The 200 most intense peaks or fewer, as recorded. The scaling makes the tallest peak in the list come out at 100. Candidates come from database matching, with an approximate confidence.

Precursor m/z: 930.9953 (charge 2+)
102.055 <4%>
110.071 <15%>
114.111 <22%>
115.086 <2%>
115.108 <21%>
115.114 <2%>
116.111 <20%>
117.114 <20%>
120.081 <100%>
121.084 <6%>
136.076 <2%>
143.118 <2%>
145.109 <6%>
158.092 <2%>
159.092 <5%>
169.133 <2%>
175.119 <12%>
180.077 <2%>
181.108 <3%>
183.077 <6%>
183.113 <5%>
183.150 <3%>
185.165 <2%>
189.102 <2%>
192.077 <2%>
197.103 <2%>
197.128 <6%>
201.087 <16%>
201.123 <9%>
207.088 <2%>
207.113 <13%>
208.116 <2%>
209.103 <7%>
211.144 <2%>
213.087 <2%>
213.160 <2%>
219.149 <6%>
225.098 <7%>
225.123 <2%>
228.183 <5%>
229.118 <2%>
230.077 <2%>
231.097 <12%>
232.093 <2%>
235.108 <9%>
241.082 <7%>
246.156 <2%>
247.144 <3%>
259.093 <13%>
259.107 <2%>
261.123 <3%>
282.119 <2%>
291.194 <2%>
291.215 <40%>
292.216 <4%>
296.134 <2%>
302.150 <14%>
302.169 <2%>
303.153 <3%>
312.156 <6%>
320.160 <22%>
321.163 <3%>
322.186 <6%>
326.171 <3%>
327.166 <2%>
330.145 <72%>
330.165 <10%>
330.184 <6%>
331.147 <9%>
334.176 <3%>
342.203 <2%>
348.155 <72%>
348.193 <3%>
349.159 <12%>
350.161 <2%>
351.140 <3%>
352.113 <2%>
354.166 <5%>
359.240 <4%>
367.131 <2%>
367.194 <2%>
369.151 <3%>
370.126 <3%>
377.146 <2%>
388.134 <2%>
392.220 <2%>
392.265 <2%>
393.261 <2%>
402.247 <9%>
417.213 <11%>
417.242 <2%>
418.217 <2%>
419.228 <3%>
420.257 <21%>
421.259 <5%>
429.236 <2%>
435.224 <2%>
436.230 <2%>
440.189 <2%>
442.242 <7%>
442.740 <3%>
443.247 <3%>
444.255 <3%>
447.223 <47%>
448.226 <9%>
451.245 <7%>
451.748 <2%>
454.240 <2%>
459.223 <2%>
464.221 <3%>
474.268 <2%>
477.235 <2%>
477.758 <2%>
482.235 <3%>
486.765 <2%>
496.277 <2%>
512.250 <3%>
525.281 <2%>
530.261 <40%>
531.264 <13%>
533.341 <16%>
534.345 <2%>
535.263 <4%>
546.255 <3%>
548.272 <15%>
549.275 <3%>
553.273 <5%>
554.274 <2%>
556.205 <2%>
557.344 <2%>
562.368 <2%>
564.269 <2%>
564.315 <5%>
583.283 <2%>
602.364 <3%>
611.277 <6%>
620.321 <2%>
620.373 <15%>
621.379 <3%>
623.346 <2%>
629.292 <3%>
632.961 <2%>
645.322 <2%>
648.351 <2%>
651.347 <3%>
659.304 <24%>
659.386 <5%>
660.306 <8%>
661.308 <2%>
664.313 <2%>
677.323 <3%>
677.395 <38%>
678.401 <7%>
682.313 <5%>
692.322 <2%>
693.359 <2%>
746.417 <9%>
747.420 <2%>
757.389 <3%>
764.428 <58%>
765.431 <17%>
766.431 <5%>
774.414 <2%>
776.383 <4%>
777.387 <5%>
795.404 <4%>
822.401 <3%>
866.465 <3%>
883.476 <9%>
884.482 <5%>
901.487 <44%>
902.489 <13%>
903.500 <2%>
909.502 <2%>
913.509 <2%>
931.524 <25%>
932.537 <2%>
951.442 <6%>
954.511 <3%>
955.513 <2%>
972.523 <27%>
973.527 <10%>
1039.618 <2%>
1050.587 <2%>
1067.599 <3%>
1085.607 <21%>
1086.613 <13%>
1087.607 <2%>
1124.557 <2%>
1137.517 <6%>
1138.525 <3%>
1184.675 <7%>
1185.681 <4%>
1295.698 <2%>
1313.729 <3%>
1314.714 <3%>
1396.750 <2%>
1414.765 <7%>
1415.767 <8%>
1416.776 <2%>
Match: (+42.01)-ASFVTEVLAHSGSLEK(+144.10) (firm)
Molecular formula: C80[13C]3H133N20[15N]O27
Calculated mass: 1859.9751 Da
Error: +0.5 ppm
Bonds covered: 14 of 15
Source protein: Centromere/kinetochore protein zw10 homolog (Zw10, O54692)
Neutral mass: 1859.976 Da
Order not shown by the fragments: A1-S2
Marked peaks:
mz,ion
291.215,y1
420.257,y2
533.341,y3
620.373,y4
677.395,y5
764.428,y6
901.487,y7
972.523,y8
486.765,y8 2+
1085.607,y9
1184.675,y10
1313.729,y11
1414.765,y12
201.087,b2
348.155,b3
447.223,b4
548.272,b5
776.383,b7
402.247,y2-H2O
602.364,y4-H2O
659.386,y5-H2O
746.417,y6-H2O
883.476,y7-H2O
954.511,y8-H2O
477.758,y8-H2O 2+
1067.599,y9-H2O
1295.698,y11-H2O
648.351,y11-H2O 2+
1396.750,y12-H2O
183.077,b2-H2O
330.145,b3-H2O
530.261,b5-H2O
659.304,b6-H2O
320.160,a3
419.228,a4
181.108,internal AH-CO
183.113,internal VT-H2O
185.165,internal VL-CO
197.103,internal HS-CO
201.123,internal VT
207.088,internal HS-H2O
207.113,internal SF-CO
209.103,internal AH
213.087,internal TE-H2O
213.160,internal VL
219.149,internal FV-CO
225.098,internal HS
229.118,internal EV
231.097,internal TE
232.093,internal SGS
235.108,internal SF
247.144,internal FV
282.119,internal HSG
296.134,internal AHS
312.156,internal VTE-H2O
322.186,internal LAH
330.165,internal VTE
330.184,internal FVT-H2O
334.176,internal SFV
342.203,internal EVL
348.193,internal FVT
369.151,internal HSGS
421.259,internal VLAH
429.236,internal VTEV
435.224,internal SFVT
443.247,internal TEVL
477.235,internal FVTE
102.055,immonium E
110.071,immonium H
120.081,immonium F
145.109,whole tag
114.111,tag reporter
115.108,tag reporter
115.114,tag reporter
116.111,tag reporter
117.114,tag reporter
121.084,immonium F M+1
208.116,internal SF-CO M+1
292.216,y1 M+1
321.163,a3 M+1
331.147,b3-H2O M+1
349.159,b3 M+1
350.161,b3 M+2
448.226,b4 M+1
531.264,b5-H2O M+1
534.345,y3 M+1
549.275,b5 M+1
621.379,y4 M+1
660.306,b6-H2O M+1
661.308,b6-H2O M+2
678.401,y5 M+1
747.420,y6-H2O M+1
765.431,y6 M+1
766.431,y6 M+2
884.482,y7-H2O M+1
902.489,y7 M+1
903.500,y7 M+2
955.513,y8-H2O M+1
973.527,y8 M+1
1086.613,y9 M+1
1087.607,y9 M+2
1185.681,y10 M+1
1415.767,y12 M+1
1416.776,y12 M+2

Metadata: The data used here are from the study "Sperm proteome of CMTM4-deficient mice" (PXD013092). The sample was obtained from Mus musculus. Sample conditions: material: sperm; itraq mix: Cmtm4 knockout and wild type. Proteins were subjected to digestion with trypsin. MS instrument: Q Exactive.